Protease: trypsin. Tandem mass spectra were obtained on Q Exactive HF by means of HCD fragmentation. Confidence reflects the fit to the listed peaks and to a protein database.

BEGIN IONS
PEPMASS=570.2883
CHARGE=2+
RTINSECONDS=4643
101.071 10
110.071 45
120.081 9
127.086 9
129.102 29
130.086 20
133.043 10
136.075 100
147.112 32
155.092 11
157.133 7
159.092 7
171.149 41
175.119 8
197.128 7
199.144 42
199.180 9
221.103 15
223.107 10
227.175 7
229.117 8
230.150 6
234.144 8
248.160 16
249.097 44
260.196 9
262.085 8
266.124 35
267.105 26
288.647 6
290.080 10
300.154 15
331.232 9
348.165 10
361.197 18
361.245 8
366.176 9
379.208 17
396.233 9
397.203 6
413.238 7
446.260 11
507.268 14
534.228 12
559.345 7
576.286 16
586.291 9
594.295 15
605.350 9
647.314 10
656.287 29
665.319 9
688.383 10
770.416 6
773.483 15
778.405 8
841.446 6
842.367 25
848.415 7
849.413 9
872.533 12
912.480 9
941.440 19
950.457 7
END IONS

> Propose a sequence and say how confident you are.
* VVVWGSDYSK (0.99)

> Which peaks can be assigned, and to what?
mz,ion
147.112,y1
234.144,y2
656.287,y6
842.367,y7
941.440,y8
199.144,b2
129.102,y1-H2O
130.086,y1-NH3
171.149,a2
136.075,immonium Y
159.092,immonium W

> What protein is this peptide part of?
EMAP like 2 (EML2, A0A4X1VWI6), residues 518 to 527; it is shared, with other genes numbering 3.